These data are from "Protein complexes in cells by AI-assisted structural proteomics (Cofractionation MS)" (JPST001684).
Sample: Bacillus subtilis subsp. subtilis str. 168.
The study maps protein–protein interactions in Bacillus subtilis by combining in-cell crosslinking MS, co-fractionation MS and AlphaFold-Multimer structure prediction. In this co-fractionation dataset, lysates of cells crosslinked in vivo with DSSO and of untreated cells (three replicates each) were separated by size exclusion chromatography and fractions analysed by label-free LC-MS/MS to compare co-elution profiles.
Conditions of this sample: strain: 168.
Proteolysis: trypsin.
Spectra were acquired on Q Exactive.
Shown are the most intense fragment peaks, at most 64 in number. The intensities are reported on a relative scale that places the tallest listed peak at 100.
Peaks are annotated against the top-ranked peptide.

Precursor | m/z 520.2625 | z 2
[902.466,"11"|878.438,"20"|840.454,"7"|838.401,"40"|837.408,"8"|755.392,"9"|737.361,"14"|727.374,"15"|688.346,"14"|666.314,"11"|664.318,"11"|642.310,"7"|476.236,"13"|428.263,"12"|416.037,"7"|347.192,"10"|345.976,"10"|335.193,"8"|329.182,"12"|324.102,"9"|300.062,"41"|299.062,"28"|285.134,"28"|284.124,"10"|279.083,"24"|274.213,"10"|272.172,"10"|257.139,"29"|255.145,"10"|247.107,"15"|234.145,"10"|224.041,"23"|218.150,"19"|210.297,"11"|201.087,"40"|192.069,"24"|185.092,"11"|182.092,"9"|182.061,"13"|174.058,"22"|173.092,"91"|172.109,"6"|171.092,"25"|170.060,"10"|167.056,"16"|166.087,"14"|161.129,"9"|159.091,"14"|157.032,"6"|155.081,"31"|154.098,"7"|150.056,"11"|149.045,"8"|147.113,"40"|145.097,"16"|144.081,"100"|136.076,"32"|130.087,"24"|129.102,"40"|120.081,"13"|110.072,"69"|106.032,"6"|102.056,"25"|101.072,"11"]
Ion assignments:
147.113  y1 +K
234.145  y2 +S
335.193  y3 +T
642.310  y6 +SGY
755.392  y7 +L
902.466  y8 +F
285.134  b2 +HF
129.102  y1-18
130.087  y1-17
257.139  a2
110.072  immonium H
120.081  immonium F
136.076  immonium Y
Proposed peptide: HFLSGYTSK - good
Modified residues: none; Elemental formula: C48H70N12O14; Calculated monoisotopic mass: 1038.5134 Da; Mass error: -2.9 ppm; Matched intensity: 25%; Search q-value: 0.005; Measured neutral mass: 1038.510 Da; Peptide ends: one end was not made by the enzyme; Order not shown by the fragments: S4-Y6